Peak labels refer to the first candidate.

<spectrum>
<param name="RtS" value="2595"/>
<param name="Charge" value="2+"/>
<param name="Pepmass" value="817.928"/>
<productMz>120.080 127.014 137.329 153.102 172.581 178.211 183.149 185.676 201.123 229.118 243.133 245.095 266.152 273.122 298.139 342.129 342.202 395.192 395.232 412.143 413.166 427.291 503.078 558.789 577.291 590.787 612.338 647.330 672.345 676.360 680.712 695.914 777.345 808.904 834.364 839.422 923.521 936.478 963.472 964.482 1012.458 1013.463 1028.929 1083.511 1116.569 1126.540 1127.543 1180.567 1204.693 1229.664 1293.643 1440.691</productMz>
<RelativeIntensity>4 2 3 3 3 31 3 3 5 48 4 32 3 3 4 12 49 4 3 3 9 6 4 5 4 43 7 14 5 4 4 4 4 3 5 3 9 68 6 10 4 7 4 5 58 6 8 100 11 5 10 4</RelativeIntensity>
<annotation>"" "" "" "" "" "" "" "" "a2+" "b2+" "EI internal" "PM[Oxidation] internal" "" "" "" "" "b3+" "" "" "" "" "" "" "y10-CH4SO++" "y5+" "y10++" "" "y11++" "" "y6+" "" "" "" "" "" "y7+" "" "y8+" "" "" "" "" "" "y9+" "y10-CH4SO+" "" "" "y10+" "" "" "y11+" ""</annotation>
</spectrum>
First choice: VEILPM[Oxidation]PYVTEATR [confident, 99%]
PTMs: oxidation on M6
Elemental formula: C73H119N17O23S
Explained intensity: 68%

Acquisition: The study's record names Homo sapiens and Rattus norvegicus. Recorded for this sample: strain: H9c2; material: cardiomyoblast cells, GFP-Trap eluate gel band; genotype: overexpression of human EGFP-G3BP1 (adenovirus); dose: MOI 50; time: 24 h after transduction; medium: DMEM with 10% fetal bovine serum; extract: GFP-Trap pull-down, in-gel trypsin digest; fraction: gel bands a-b (~79 kDa doublet). Digestion enzyme: trypsin. Instrument: Orbitrap Fusion Lumos (fragmentation by HCD).